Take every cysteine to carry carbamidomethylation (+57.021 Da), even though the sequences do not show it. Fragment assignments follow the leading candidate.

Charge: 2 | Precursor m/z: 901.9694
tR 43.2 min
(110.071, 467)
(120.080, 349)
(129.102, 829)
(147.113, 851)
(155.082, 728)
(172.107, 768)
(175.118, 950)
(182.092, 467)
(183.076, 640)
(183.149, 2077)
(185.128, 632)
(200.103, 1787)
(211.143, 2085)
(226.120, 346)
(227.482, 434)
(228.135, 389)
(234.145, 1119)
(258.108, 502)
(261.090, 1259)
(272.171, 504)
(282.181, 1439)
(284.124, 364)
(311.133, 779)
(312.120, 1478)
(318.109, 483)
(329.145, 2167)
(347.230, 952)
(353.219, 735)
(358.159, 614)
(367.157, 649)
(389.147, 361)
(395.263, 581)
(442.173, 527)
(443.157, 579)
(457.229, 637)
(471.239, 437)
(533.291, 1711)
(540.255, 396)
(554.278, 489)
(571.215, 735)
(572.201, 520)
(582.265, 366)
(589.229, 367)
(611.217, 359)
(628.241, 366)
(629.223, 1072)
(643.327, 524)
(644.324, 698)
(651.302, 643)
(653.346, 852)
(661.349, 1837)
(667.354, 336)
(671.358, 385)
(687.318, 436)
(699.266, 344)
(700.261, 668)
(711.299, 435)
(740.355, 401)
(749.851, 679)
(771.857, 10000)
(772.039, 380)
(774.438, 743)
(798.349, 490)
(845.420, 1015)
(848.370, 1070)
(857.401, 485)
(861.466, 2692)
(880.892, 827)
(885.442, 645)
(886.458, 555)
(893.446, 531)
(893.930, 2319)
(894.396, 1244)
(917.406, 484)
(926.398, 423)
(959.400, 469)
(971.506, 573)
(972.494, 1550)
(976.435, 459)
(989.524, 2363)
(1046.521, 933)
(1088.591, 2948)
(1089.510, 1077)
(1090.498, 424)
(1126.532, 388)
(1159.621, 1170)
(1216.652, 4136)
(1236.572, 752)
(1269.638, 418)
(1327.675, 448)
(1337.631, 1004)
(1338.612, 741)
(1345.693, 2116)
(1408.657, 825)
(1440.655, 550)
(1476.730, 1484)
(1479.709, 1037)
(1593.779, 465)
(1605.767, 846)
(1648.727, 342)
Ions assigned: y1 147.113 | y4 582.265 | y5 711.299 | y6 848.370 | y7 976.435 | y8 1089.510 | y9 1236.572 | y10 1337.631 | y11 1408.657 | y12 1479.709 | y12++ 740.355 | y14++ 845.420 | b2 211.143 | b4 395.263 | y1-H2O 129.102 | y7-NH3 959.400 | a2 183.149 | precursor-NH3++ 893.446 | immonium H 110.071 | immonium F 120.080
Assignment: IPIAATFIQHECFQK (prob. 99%)
Modifications: only the fixed ones
Molecular formula: C83H127N21O22S
Monoisotopic mass: 1801.9185 Da
Precursor mass error: +3.2 ppm
Bonds covered: 12 of 14
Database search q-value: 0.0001
Source protein: Plakophilin-2 (PKP2, A4IF71)
Position in protein: 361-375
Observed mass: 1801.924 Da
Order not fixed by the main ion series: C12-Q14
Probably co-isolated: QAEMEGAVQSIQGELSK, charge 2, m/z 902.94; its peaks: b2 200.103 | y2 234.145 | b3 329.145 | y3 347.230 | y5 533.291 | b5 589.229 | y6 661.349 | y7 774.438 | y8 861.466 | y9 989.524 | y10 1088.591 | y11 1159.621 | y12 1216.652 | y13 1345.693 | y14 1476.730 | y15 1605.767

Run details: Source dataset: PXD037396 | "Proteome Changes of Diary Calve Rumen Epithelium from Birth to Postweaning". Origin (species): Bos taurus. Conditions of this sample: strain: Holstein; material: rumen epithelium. Digestion of the proteins employed trypsin. Precursors were fragmented using HCD; instrument: Q Exactive HF.